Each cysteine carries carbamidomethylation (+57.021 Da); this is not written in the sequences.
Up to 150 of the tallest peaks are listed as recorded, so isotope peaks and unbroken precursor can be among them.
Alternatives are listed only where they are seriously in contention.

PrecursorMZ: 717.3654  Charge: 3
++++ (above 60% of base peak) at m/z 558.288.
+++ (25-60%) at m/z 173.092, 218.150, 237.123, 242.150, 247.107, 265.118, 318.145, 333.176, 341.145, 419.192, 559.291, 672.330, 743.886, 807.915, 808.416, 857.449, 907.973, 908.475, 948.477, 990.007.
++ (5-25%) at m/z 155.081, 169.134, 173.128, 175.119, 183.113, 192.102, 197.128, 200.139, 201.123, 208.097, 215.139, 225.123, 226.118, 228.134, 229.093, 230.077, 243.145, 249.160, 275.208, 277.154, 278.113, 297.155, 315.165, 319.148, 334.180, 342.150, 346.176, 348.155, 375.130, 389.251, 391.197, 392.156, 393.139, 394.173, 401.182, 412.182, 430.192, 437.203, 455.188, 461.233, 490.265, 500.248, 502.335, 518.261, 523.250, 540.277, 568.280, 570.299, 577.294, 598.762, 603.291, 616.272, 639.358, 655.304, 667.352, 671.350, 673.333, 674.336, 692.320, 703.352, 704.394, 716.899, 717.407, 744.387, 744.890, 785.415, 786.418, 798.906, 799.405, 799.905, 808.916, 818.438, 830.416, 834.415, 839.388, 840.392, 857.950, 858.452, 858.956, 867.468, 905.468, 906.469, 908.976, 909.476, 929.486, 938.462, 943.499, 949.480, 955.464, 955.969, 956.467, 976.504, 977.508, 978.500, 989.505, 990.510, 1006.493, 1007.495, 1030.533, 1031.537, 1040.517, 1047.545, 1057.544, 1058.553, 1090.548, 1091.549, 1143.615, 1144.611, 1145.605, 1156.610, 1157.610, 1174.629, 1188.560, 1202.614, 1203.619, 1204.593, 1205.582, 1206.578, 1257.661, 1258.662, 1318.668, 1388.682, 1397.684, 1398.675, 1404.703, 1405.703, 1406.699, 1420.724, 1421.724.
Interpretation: ATYTVQGREPVYLNPQDAK
Confidence in the match: very strong
Molecular formula: C95H148N26O31; Calculated mass: 2149.0804 Da; Cleavages seen: 14 of 18; From protein: Trimethylamine-N-oxide reductase (torA, B6ES41); Protein positions: 699-717; Organism: Aliivibrio salmonicida; Measured neutral mass: 2149.074 Da
Peak identities:
m/z 155.081: b2-H2O
m/z 169.134: int(PV-CO)
m/z 173.092: b2
m/z 197.128: int(PV)
m/z 200.139: y2-H2O
m/z 201.123: y2-NH3
m/z 218.150: y2
m/z 226.118: int(PQ)
m/z 228.134: int(VQ)
m/z 237.123: int(TY-CO)
m/z 247.107: int(TY-H2O)
m/z 249.160: int(YL-CO)
m/z 265.118: int(TY)
m/z 277.154: int(YL)
m/z 315.165: y3-H2O
m/z 318.145: b3-H2O
m/z 319.148: b3-H2O isotope
m/z 333.176: y3
m/z 334.180: y3 isotope
m/z 341.145: int(PQD)
m/z 342.150: int(PQD) isotope
m/z 391.197: int(YLN)
m/z 412.182: int(PQDA)
m/z 419.192: b4-H2O
m/z 437.203: b4
m/z 455.188: int(NPQD)
m/z 461.233: y4
m/z 490.265: int(VYLN)
m/z 518.261: b5-H2O
m/z 540.277: y5-H2O
m/z 558.288: y5
m/z 559.291: y5 isotope
m/z 655.304: y6-NH3
m/z 672.330: y6
m/z 673.333: y6 isotope
m/z 674.336: y6 2nd isotope
m/z 743.886: y13²⁺
m/z 744.387: y13²⁺ isotope
m/z 744.890: y13²⁺ 2nd isotope
m/z 785.415: y7
m/z 786.418: y7 isotope
m/z 798.906: y14-H2O²⁺
m/z 799.405: y14-NH3²⁺
m/z 799.905: y14-NH3²⁺ isotope
m/z 807.915: y14²⁺
m/z 808.416: y14²⁺ isotope
m/z 808.916: y14²⁺ 2nd isotope
m/z 857.449: y15²⁺
m/z 857.950: y15²⁺ isotope
m/z 858.452: y15²⁺ 2nd isotope
m/z 858.956: y15²⁺ 3rd isotope
m/z 907.973: y16²⁺
m/z 908.475: y16²⁺ isotope
m/z 908.976: y16²⁺ 2nd isotope
m/z 909.476: y16²⁺ 3rd isotope
m/z 948.477: y8
m/z 949.480: y8 isotope
m/z 978.500: a9
m/z 989.505: y17²⁺
m/z 990.007: y17²⁺ isotope
m/z 990.510: y17²⁺ 2nd isotope
m/z 1006.493: b9
m/z 1007.495: b9 isotope
m/z 1047.545: y9
m/z 1202.614: b11
m/z 1203.619: b11 isotope

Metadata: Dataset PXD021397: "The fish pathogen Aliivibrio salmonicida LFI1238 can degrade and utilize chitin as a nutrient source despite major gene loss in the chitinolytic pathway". Source organism: Aliivibrio salmonicida LFI1238. The study tests whether the fish pathogen Aliivibrio salmonicida LFI1238 can degrade and use chitin despite gene decay in its chitinolytic pathway. Proteomics was done on cultures grown on beta-chitin as the sole carbon source, split into supernatant, cell pellet and substrate-bound fractions, to detect the chitinase and lytic polysaccharide monooxygenases. Experimental condition: strain: LFI1238; medium: minimal medium with 1% beta-chitin as sole carbon source; time: mid-exponential phase. Proteolysis was carried out with trypsin. Recorded with HCD fragmentation (instrument: Q Exactive).